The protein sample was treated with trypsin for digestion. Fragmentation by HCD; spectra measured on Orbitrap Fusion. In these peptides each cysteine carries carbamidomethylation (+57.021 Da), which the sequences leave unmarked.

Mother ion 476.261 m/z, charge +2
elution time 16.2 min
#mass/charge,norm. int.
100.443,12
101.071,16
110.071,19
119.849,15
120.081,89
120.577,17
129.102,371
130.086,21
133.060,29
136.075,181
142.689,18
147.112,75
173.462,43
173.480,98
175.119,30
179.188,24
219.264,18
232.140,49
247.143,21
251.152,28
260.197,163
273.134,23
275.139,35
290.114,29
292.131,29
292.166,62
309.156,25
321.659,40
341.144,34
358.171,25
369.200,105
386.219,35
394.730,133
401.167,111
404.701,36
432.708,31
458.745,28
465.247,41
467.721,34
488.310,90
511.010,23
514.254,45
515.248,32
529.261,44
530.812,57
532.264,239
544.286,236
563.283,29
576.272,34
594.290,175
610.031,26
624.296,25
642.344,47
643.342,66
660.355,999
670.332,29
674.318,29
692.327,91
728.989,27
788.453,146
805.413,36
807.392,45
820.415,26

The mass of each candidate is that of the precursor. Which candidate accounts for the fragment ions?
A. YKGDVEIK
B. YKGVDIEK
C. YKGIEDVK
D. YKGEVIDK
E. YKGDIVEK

A fits best. Matched b and y ions by option: 10 for A, 7 for B, 6 for C, 6 for D and 7 for E.

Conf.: 0.99
Peak assignments: 660.355: y6, 129.102: y1-H2O, 136.075: imm Y, 260.197: y2, 788.453: y7, 394.730: y7++, 401.167: internal-GDVE, 692.327: b6, 488.310: y4, 147.112: y1, 292.166: b2, 642.344: y6-H2O, 805.413: b7, 275.139: b2-NH3, 386.219: y7-NH3++, 563.283: b5, 674.318: b6-H2O, 130.086: y1-NH3